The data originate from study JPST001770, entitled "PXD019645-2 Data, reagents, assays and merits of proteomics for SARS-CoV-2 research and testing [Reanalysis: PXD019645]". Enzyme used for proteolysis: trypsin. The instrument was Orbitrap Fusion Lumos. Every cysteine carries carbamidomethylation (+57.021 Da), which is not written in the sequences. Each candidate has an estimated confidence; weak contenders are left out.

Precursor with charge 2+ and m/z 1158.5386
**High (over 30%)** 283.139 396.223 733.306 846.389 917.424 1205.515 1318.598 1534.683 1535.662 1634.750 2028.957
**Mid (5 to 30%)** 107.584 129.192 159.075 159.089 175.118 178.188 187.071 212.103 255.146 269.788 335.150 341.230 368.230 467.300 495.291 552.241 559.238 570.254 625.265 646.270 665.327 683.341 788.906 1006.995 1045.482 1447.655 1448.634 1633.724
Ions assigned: 175.118 -> y1 +R | 335.150 -> y2 +C | 559.238 -> y4 +SH | 646.270 -> y5 +S | 733.306 -> y6 +S | 846.389 -> y7 +L | 917.424 -> y8 +A | 1045.482 -> y9 +Q | 1205.515 -> y10 +C | 1318.598 -> y11 +L | 1447.655 -> y12 +E | 1534.683 -> y13 +S | 1633.724 -> y14 +V | 2028.957 -> y19 | 187.071 -> b2 +DA | 570.254 -> b7 | 683.341 -> b8 +I | 552.241 -> b7-H2O | 665.327 -> b8-H2O | 159.075 -> a2 | 212.103 -> internal PGG | 283.139 -> internal PGGA | 396.223 -> internal PGGAI | 495.291 -> internal PGGAIV
Candidate: DATPGGAIVSELCQALSSSHCR, probability 99%
Modifications: only the fixed ones | Elemental formula: C93H154N30O35S2 | Calculated mass: 2315.0634 Da | Precursor mass error: -0.3 ppm | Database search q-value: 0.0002 | Residues the ladder does not order: D1-A2, P4-A7, S19-H20